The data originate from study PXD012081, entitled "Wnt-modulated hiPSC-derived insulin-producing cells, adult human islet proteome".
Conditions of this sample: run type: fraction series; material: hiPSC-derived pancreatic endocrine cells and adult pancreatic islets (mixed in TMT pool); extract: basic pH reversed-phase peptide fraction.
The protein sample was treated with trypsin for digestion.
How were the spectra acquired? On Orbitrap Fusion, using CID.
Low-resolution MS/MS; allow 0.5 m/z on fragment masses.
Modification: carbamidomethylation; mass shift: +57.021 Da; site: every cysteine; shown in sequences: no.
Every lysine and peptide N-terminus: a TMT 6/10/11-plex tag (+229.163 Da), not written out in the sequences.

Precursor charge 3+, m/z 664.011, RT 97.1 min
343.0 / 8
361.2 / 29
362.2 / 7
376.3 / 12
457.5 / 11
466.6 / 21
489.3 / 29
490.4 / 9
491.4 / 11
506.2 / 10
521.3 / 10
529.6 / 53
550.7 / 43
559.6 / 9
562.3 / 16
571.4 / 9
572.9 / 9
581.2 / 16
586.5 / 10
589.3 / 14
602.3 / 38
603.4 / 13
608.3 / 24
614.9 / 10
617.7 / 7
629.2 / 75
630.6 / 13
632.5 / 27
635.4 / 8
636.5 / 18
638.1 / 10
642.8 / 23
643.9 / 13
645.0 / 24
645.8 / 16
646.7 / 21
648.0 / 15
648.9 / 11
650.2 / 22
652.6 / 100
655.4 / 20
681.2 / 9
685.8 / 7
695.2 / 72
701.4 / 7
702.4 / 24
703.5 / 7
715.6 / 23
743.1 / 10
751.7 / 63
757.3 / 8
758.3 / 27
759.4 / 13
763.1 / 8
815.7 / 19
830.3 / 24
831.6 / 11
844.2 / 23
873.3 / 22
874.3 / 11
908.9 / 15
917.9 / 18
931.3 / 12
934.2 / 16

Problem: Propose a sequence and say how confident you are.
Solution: SNASIQTWDGVLQGER
Posterior probability: 99%
Not ruled out: -

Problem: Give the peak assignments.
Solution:
361.2  y3
489.3  y4
602.3  y5
758.3  y7
645.0  y11++
589.3  b4
702.4  b5
830.3  b6
559.6  b8++
695.2  b11++
751.7  b12++
815.7  b13++
844.2  b14++
685.8  b11-H2O++
362.2  y3 iso1
490.4  y4 iso1
603.4  y5 iso1
703.5  b5 iso1
759.4  y7 iso1

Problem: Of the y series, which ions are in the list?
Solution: y3, y4, y5, y7 and y11.